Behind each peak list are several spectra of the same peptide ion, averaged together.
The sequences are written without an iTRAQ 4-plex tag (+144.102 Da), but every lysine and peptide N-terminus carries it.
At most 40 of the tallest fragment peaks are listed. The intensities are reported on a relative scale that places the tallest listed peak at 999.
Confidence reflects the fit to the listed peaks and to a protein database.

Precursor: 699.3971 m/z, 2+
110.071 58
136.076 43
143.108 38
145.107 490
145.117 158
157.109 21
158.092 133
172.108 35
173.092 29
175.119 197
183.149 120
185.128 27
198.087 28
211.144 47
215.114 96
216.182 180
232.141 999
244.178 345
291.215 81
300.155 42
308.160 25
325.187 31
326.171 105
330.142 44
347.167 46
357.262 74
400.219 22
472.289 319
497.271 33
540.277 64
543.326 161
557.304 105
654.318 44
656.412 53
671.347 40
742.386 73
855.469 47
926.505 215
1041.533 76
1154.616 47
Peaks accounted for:
mz,ion
175.12,y1 +R
232.14,y2 +G
347.17,y3 +D
557.30,y5 +PI
671.35,y6 +N
742.39,y7 +A
855.47,y8 +L
926.51,y9 +A
1041.53,y10 +N(deam)
1154.62,y11 +I
244.18,b1 +V
357.26,b2 +I
472.29,b3 +N(deam)
543.33,b4 +A
656.41,b5 +L
157.11,y1-H2O
158.09,y1-NH3
215.11,y2-NH3
330.14,y3-NH3
540.28,y5-NH3
654.32,y6-NH3
216.18,a1
183.15,int. PI-CO
185.13,int. AL
211.14,int. PI
300.16,int. IN(deam)A
325.19,int. NPI
326.17,int. PID
145.11,tag ion
Best candidate: VIN(deam)ALANPIDGR, 99%
Elemental formula: C58[13C]3H104N17[15N]O19
Calculated monoisotopic mass: 1396.7796 Da
Bond coverage: 10 of 11
Stretches of unproven order: P8-I9

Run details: Sample: Arabidopsis thaliana. Spectra were acquired by HCD fragmentation.